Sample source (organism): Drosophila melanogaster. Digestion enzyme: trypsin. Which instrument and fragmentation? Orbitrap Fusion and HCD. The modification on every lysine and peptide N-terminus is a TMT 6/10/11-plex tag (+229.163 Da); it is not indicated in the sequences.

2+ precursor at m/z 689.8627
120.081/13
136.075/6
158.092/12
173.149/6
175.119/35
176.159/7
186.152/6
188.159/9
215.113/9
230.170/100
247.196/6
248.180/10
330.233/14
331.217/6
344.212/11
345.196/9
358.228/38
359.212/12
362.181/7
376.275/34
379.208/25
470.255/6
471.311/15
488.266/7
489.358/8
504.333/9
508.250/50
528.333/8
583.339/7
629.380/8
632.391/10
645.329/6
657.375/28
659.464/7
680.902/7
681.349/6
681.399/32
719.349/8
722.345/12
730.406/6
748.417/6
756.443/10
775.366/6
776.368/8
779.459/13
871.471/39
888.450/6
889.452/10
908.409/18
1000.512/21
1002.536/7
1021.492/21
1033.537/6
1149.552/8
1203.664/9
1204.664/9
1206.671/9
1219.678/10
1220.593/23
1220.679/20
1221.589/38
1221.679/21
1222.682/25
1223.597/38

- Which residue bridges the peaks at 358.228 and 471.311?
  Spacing 113.083 -> leucine or isoleucine (L/I), residue mass 113.084.

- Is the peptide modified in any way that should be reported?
  No reportable modification.

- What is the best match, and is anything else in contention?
  QLGEVDEFGR
Chance of being right: 0.99
Lower-ranked matches: none found

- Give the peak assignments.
  120.08 -> imm(F), 158.09 -> y1-NH3, 175.12 -> y1, 215.11 -> y2-NH3, 230.17 -> cleaved tag, 330.23 -> a1, 358.23 -> b1, 362.18 -> y3-NH3, 379.21 -> y3, 471.31 -> b2, 508.25 -> y4, 528.33 -> b3, 629.38 -> a4, 657.38 -> b4, 681.35 -> p-NH3++, 722.35 -> y6, 756.44 -> b5, 871.47 -> b6, 908.41 -> y8, 1000.51 -> b7, 1021.49 -> y9

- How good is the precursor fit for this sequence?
  With a calculated m/z of 689.8618, the error comes to +1.2 ppm.

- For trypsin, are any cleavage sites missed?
  No, none.

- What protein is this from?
  Probable cytochrome P450 4ac1 (Cyp4ac1, Q9VMS9), residues 274 to 283.

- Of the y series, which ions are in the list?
  y1, y3, y4, y6, y8 and y9.